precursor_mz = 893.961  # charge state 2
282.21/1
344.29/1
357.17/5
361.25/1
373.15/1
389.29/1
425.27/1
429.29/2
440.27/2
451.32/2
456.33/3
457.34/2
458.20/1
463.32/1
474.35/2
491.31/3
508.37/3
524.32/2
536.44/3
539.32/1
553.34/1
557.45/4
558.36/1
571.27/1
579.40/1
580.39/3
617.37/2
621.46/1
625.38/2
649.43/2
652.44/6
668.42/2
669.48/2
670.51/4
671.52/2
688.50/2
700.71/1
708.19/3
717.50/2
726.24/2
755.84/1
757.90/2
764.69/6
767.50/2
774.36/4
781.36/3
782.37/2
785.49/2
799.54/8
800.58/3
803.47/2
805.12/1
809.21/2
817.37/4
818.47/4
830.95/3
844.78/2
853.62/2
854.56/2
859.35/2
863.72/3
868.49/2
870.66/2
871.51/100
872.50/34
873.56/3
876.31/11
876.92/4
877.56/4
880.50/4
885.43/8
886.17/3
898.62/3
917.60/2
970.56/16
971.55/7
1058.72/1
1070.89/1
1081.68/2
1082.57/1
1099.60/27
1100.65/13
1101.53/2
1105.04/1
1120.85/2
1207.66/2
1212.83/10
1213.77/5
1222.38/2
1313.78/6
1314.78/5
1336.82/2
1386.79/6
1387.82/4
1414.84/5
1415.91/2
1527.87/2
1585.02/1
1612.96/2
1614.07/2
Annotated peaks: 871.51 = y7, 872.50 = y7 isotope, 1099.60 = y9, 970.56 = y8, 1100.65 = y9 isotope, 1212.83 = y10, 799.54 = b7-H2O, 971.55 = y8 isotope, 1313.78 = y11, 764.69 = y13++, 1213.77 = y10 isotope, 1314.78 = y11 isotope, 1414.84 = y12, 774.36 = y6, 817.37 = b7, 670.51 = b6-H2O, 557.45 = b5-H2O, 580.39 = y4, 456.33 = b4-H2O, 800.58 = b7-H2O isotope, 898.62 = b8-H2O, 1415.91 = y12 isotope, 688.50 = b6, 854.56 = y7-NH3, 1527.87 = y13, 717.50 = y5, 853.62 = y7-H2O, 671.52 = b6-H2O isotope, 558.36 = b5-H2O isotope
Ranking:
- VC(cam)LTTIEVPGHEYLR, 0.99
Elemental formula: C79H127N21O24S
Calculated mass: 1785.9084 Da
Explained intensity: 63%
Cleavages seen: 10 of 14
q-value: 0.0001
Protein: RNA editing associated helicase 2 (REH2, Q581T1)
Precursor neutral mass: 1785.907 Da

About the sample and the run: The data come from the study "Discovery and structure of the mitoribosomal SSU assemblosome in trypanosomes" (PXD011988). The biological material was derived from Trypanosoma brucei brucei TREU927. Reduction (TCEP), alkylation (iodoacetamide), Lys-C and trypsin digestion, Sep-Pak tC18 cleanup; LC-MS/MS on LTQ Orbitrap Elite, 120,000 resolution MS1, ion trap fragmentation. Conditions of this sample: strain: TREU927; material: affinity-purified mitoribosomal small subunit assembly intermediate. The protease used was trypsin. Instrument of acquisition: LTQ Orbitrap Elite. Low-resolution MS/MS; allow 0.5 m/z on fragment masses.